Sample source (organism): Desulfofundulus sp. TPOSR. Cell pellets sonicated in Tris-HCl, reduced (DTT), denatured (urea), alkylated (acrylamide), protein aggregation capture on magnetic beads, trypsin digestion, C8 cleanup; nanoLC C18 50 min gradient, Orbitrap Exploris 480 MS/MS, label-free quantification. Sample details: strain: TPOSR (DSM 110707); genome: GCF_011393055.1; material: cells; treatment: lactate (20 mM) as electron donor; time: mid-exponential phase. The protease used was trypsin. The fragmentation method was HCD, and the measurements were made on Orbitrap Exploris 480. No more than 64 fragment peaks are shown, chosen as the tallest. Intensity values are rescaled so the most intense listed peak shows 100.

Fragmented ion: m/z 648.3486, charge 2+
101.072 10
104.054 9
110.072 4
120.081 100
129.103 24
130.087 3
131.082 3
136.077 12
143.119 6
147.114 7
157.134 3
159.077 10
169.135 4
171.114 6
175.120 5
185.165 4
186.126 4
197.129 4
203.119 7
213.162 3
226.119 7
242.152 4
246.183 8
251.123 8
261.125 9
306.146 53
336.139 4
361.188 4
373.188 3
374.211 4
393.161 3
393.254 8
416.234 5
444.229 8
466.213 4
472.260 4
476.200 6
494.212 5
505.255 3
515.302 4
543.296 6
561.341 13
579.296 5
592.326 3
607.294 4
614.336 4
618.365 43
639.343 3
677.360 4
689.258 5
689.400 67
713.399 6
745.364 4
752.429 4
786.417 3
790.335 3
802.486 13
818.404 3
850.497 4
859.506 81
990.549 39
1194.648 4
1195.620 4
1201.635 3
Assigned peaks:
* 147.114 = y1 +K
* 246.183 = y2 +V
* 393.254 = y3 +F
* 561.341 = y5 +PA
* 618.365 = y6 +G
* 689.400 = y7 +A
* 802.486 = y8 +I
* 859.506 = y9 +G
* 990.549 = y10 +M
* 1194.648 = y12 +GF
* 159.077 = b2 +TG
* 306.146 = b3 +F
* 494.212 = b5 +MG
* 607.294 = b6 +I
* 129.103 = y1-H2O
* 130.087 = y1-NH3
* 476.200 = b5-H2O
* 131.082 = a2
* 466.213 = a5
* 579.296 = a6
* 639.343 = precursor-H2O++
* 143.119 = internal-GI-CO
* 171.114 = internal-GI
* 226.119 = internal-AGP
* 242.152 = internal-GIA
* 336.139 = internal-GFM
* 373.188 = internal-GPAF
* 393.161 = internal-GFMG
* 104.054 = immonium M
* 120.081 = immonium F
Best candidate: TGFMGIAGPAFVK
Match probability: 99%
Elemental formula: C61H94N14O15S
Theoretical neutral mass: 1294.6744 Da
Intensity explained: 77%
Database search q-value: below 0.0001